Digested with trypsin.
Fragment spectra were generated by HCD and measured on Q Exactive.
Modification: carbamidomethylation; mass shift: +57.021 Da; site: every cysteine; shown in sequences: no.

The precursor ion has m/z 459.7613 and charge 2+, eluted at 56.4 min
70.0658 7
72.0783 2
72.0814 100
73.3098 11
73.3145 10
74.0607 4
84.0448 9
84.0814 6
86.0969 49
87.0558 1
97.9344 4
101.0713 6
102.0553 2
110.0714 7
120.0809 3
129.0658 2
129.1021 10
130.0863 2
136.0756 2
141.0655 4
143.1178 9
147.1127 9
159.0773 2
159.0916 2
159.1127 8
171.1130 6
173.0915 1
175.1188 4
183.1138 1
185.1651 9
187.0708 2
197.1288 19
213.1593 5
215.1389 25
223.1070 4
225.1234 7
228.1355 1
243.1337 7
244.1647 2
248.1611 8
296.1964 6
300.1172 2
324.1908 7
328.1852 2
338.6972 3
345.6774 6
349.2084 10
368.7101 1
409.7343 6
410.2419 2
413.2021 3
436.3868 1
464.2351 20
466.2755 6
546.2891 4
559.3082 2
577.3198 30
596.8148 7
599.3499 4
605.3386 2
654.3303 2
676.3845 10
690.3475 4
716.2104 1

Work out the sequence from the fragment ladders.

The 2+ precursor ion, m/z 459.7613, has neutral mass 917.508 Da.

y ladder, starting at 19.018 for water plus a proton, read from the C-terminus:
y1 147.1127: +128.0949 = K
y2 248.1611: +101.0484 = T
y3 349.2084: +101.0473 = T
y4 464.2351: +115.0267 = D
y5 577.3198: +113.0847 = L/I
y6 676.3845: +99.0647 = V
Delta (MH+ - last y): 242.13 = perhaps E + L/I, or K + N (order unknown)

These steps get as far as [242.13 Da]VLDTTK, leaving the gaps open. Leu and Ile weigh the same, so both are written L.

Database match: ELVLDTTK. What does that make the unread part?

Gap 242.13 -> EL (242.127)
Total: 917.507 Da calculated, 917.508 Da from the precursor.

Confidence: 99%
Identified fragments: Imm-V = 72.0814; Imm-T = 74.0607; Imm-E-H2O = 84.0448; Imm-K-NH3 = 84.0814; Imm-L/I = 86.0969; a1 = 102.0553; y1-H2O = 129.1021; y1-NH3 = 130.0863; y1 = 147.1127; internal LV-CO = 185.1651; internal LV = 213.1593; a2 = 215.1389; b2-H2O = 225.1234; b2 = 243.1337; y2 = 248.1611; b3-H2O = 324.1908; internal VLD = 328.1852; y6 2+ = 338.6972; y3 = 349.2084; y4 = 464.2351; y5-H2O = 559.3082; y5 = 577.3198; y6 = 676.3845